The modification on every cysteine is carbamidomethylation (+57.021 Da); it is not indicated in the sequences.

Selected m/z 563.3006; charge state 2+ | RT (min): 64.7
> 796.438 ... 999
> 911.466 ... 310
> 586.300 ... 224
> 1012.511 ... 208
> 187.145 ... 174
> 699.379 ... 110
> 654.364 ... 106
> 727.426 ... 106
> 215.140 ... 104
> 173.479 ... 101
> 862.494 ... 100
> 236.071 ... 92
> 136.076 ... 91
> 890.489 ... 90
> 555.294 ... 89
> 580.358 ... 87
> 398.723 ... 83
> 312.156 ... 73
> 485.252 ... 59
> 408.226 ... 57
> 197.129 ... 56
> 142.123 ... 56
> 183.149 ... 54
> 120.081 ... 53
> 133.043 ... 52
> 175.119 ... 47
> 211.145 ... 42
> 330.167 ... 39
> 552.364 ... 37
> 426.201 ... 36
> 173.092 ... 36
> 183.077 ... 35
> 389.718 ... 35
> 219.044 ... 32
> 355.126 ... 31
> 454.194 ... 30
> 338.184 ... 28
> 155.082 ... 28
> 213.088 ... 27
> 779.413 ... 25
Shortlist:
1) ITDPLTFYR	0.99
Chemical formula: C53H80N12O15; Calculated monoisotopic mass: 1124.5866 Da; Matched intensity: 70%; Backbone bonds with an ion: 8 of 8; From protein: Protein HflC (DVU_0683, Q72E95); Taxon: Nitratidesulfovibrio vulgaris; Precursor neutral mass: 1124.587 Da
Annotated peaks:
> 796.438 ... 999 [y6]
> 911.466 ... 310 [y7]
> 586.300 ... 224 [y4]
> 1012.511 ... 208 [y8]
> 187.145 ... 174 [a2]
> 699.379 ... 110 [y5]
> 654.364 ... 106 [unknown]
> 727.426 ... 106 [unknown]
> 215.140 ... 104 [b2]
> 173.479 ... 101 [unknown]
> 862.494 ... 100 [unknown]
> 236.071 ... 92 [unknown]
> 136.076 ... 91 [immonium Y]
> 890.489 ... 90 [unknown]
> 555.294 ... 89 [unknown]
> 580.358 ... 87 [unknown]
> 398.723 ... 83 [y6 2+]
> 312.156 ... 73 [b3-H2O]
> 485.252 ... 59 [y3]
> 408.226 ... 57 [unknown]
> 197.129 ... 56 [b2-H2O]
> 142.123 ... 56 [unknown]
> 183.149 ... 54 [internal PL-CO]
> 120.081 ... 53 [immonium F]
> 133.043 ... 52 [unknown]
> 175.119 ... 47 [y1]
> 211.145 ... 42 [internal PL]
> 330.167 ... 39 [b3]
> 552.364 ... 37 [unknown]
> 426.201 ... 36 [unknown]
> 173.092 ... 36 [unknown]
> 183.077 ... 35 [unknown]
> 389.718 ... 35 [y6-H2O 2+]
> 219.044 ... 32 [unknown]
> 355.126 ... 31 [unknown]
> 454.194 ... 30 [unknown]
> 338.184 ... 28 [y2]
> 155.082 ... 28 [unknown]
> 213.088 ... 27 [internal DP]
> 779.413 ... 25 [y6-NH3]

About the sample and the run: The biological source of the sample is Nitratidesulfovibrio vulgaris str. Hildenborough. Recorded for this sample: strain: Hildenborough DSM 644; material: whole cell pellet; treatment: no sulfamethoxazole; dose: 0 µM; medium: hydrogen, acetate, sulfate; time: day 31, late stationary phase; extract: tryptic digest of crude extract. Cleaved with trypsin. The measurements used Orbitrap Fusion as the mass spectrometer and HCD for fragmentation.